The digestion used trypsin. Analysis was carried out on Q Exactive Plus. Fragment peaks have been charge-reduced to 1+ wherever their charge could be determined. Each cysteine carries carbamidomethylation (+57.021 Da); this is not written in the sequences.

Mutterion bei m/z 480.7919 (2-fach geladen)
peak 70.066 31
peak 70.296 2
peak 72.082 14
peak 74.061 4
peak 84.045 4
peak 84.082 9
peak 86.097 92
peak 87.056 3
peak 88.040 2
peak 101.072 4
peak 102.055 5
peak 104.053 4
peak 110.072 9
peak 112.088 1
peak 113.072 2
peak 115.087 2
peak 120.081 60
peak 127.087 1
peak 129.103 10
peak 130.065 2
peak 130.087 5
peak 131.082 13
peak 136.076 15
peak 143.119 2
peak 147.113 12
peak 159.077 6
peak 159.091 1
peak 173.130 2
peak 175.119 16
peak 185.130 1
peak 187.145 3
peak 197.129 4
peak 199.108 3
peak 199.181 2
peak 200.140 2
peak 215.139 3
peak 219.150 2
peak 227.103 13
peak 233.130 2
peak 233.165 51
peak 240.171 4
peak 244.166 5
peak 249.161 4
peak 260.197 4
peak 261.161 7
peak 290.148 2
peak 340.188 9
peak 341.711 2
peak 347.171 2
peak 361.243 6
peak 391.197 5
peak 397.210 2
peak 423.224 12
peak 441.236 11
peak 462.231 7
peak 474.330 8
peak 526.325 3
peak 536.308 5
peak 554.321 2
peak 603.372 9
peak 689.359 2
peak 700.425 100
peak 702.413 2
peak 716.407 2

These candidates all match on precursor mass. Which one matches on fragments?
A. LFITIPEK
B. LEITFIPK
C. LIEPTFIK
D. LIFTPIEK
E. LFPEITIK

Final answer: E, LFPEITIK. Ion types: b and y; matched: 3 for A, 2 for B, 3 for C, 1 for D and 7 for E.

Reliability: 99%
Ion assignments: 70.066 (Imm-P), 74.061 (Imm-T), 84.045 (Imm-E-18), 84.082 (Imm-K-17), 86.097 (Imm-L/I), 102.055 (Imm-E), 120.081 (Imm-F), 129.103 (y1-18), 130.087 (y1-17), 147.113 (y1), 187.145 (int. IT-28), 197.129 (int. IT-18), 199.108 (int. PE-28), 215.139 (int. IT), 227.103 (int. PE), 233.165 (a2), 260.197 (y2), 261.161 (b2), 340.188 (int. PEI), 341.711 (y6-18^2), 361.243 (y3), 441.236 (int. PEIT), 474.330 (y4), 554.321 (int. PEITI), 603.372 (y5), 700.425 (y6)